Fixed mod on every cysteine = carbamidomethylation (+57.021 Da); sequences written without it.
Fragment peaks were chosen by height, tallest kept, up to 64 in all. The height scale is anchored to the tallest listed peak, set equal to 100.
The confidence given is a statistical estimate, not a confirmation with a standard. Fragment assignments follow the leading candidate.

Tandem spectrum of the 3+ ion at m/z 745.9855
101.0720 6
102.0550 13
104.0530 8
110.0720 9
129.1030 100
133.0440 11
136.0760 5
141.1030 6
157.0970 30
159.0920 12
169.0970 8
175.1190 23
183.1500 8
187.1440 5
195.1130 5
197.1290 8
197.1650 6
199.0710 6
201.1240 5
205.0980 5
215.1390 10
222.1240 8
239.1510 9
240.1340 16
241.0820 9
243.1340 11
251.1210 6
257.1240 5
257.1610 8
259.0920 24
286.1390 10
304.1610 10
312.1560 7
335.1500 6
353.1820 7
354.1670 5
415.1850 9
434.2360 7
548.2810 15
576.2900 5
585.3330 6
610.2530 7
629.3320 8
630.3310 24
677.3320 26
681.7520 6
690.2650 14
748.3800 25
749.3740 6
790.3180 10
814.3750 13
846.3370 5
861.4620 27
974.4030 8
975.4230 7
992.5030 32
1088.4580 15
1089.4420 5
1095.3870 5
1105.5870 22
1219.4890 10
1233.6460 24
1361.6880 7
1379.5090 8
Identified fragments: 175.12 -> y1 | 434.24 -> y4 | 548.28 -> y5 | 677.33 -> y6 | 814.38 -> y7 | 974.40 -> y8 | 1088.46 -> y9 | 1219.49 -> y10 | 610.25 -> y10^2 | 1379.51 -> y11 | 690.27 -> y11^2 | 790.32 -> y13^2 | 157.10 -> b2 | 286.14 -> b3 | 415.19 -> b4 | 681.75 -> y11-NH3^2 | 846.34 -> y14-NH3^2 | 129.10 -> a2 | 201.12 -> SL internal | 215.14 -> EI-CO internal | 241.08 -> EE-H2O internal | 243.13 -> EI internal | 259.09 -> EE internal | 102.06 -> immonium E | 104.05 -> immonium M | 110.07 -> immonium H | 133.04 -> immonium C(cam)
Likeliest peptide: GVEEIESLCMNCHENGTTR
Confidence: 0.99
Next best: -
Modifications: only the fixed ones
Monoisotopic mass: 2234.9355 Da
Error: -0.3 ppm
Bonds covered: 13 of 18
Taxon: Neurospora crassa
Precursor neutral mass: 2234.935 Da

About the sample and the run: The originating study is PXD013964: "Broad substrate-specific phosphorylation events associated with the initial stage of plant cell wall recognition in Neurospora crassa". This one is from Neurospora crassa. Conditions of this sample: strain: FGSC 2489; genotype: wild type; medium: Vogel's salts, pre-grown on 2% sucrose; treatment: D-galacturonic acid + L-rhamnose; dose: 1 mM each; time: 2 minute. Protein digestion was performed with trypsin. Instrument for these spectra: Q Exactive.